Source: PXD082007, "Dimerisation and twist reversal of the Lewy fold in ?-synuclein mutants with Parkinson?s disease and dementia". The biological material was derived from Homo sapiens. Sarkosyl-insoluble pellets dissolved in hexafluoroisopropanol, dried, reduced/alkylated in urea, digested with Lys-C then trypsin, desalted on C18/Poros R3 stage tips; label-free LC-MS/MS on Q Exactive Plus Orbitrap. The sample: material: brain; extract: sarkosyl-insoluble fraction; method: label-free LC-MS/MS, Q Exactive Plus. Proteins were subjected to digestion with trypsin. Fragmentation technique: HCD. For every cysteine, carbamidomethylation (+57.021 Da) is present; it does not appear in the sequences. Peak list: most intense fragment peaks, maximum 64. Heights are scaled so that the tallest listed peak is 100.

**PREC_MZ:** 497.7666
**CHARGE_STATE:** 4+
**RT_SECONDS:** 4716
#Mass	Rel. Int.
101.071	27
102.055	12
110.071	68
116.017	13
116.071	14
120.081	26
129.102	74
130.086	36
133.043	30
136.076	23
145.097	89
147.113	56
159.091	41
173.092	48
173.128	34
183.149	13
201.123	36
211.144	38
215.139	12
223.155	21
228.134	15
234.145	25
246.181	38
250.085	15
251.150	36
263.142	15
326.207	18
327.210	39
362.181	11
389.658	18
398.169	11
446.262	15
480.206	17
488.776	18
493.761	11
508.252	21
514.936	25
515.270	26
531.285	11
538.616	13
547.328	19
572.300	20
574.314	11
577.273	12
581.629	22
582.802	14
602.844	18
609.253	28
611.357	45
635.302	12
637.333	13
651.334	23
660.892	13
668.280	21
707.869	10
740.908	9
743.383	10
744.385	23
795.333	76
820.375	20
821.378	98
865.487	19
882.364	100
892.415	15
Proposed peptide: HLEQCVQLRHLQAEVK (prob. 99%)
Molecular formula: C85H142N28O25S
Share of listed intensity explained: 41%
Bonds covered: 12 of 15
From protein: Triple functional domain protein (TRIO, O75962)
Residues: 902-917
Taxon: Homo sapiens
Precursor neutral mass: 1987.037 Da
Stretches of unproven order: H1-L2, E3-Q4, L8-R9
Annotation: 147.113 y1, 246.181 y2, 446.262 y4, 574.314 y5, 547.328 y9++, 611.357 y10++, 660.892 y11++, 740.908 y12++, 251.150 b2, 508.252 b4, 668.280 b5, 582.802 b9++, 651.334 b10++, 707.869 b11++, 514.936 b12+++, 538.616 b13+++, 581.629 b14+++, 129.102 y1-H2O, 130.086 y1-NH3, 602.844 y10-NH3++, 362.181 b3-H2O, 223.155 a2, 101.071 imm. Q, 102.055 imm. E, 110.071 imm. H, 133.043 imm. C(cam), 515.270 b12+++ M+1